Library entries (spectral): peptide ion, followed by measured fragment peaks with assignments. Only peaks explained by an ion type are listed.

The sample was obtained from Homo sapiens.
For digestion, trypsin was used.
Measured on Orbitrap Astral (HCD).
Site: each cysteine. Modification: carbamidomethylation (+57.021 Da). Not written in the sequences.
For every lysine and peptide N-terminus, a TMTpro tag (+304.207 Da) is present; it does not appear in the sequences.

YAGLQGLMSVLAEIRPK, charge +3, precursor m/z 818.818
305.215 51 whole tag
344.225 35 y3-NH3++
409.281 100 y4++
440.283 68 a1+
468.276 49 b1+
539.312 90 b2+
548.370 58 y2+
596.338 30 b3+
994.099 37 y16++
1130.714 29 y7+
1307.716 39 b10-NH3+
1316.835 90 y9+
1447.887 74 y10+
1617.966 51 y12+
How sure: 0.99